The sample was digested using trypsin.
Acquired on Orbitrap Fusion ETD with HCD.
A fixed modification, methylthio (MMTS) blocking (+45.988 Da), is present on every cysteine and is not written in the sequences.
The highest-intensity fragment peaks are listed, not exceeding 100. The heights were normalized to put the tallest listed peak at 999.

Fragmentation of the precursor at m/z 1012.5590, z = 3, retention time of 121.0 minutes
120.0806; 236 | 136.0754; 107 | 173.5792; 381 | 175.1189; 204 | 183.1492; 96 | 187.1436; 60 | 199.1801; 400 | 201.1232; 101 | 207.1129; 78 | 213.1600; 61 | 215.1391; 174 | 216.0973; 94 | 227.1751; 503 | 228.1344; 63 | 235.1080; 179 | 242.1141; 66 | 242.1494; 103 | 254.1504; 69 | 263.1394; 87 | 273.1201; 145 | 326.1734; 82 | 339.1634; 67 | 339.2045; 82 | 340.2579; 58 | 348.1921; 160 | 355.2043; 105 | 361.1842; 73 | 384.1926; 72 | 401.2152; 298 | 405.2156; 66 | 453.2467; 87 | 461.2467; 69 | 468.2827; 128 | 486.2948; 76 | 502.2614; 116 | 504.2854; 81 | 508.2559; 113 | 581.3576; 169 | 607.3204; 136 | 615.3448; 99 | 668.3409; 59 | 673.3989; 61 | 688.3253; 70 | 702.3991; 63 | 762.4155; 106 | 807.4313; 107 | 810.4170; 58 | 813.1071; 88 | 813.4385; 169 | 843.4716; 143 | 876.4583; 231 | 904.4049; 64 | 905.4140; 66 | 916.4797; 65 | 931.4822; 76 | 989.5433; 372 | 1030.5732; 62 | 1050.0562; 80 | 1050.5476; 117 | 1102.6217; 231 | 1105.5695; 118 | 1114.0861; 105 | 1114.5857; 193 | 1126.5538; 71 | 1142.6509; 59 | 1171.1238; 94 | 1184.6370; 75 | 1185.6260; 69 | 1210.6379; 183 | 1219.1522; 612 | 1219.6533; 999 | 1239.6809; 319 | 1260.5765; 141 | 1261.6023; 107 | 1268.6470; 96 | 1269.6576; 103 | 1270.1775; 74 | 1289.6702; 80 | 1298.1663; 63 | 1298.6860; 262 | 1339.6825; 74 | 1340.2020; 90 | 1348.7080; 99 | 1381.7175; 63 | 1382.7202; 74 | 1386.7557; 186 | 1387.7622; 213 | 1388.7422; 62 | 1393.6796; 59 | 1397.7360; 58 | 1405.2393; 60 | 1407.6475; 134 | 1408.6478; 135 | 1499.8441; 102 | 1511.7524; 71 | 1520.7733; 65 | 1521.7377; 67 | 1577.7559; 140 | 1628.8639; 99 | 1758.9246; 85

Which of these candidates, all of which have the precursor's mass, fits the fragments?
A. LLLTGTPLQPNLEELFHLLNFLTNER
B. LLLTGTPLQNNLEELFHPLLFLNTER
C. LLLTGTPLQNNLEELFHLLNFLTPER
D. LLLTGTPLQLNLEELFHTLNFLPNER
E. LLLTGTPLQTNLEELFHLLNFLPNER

Best fit: C
Matched ions (b and y): 10 for A, 16 for B, 21 for C, 10 for D and 10 for E.

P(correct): 0.99
Ion assignments:
ion	m/z
y20^2+ 13C	1219.6533
y20^2+	1219.1522
b2	227.1751
a2	199.1801
y8	989.5433
y10	1239.6809
y3	401.2152
imm. F	120.0806
y7	876.4583
y9	1102.6217
y11 13C	1387.7622
y1	175.1189
y18^2+ 13C	1114.5857
y11	1386.7557
y20-NH3^2+	1210.6379
int(LT)	215.1391
b6-H2O	581.3576
y18-NH3^2+	1105.5695
y4	502.2614
y6	762.4155
y18^2+	1114.0861
int(LQ)	242.1494
y21^2+	1269.6576
y12	1499.8441
y13	1628.8639
y5	615.3448
y23^2+	1348.7080
y23-NH3^2+	1340.2020
int(PLQN)	453.2467
int(PLQ)	339.2045
y22-NH3^2+	1289.6702
y17^2+	1050.0562
y23-H2O^2+	1339.6825
y3-NH3	384.1926
y22^2+	1298.1663
int(NL)	228.1344
int(LT-CO)	187.1436
y24^2+	1405.2393
b3	340.2579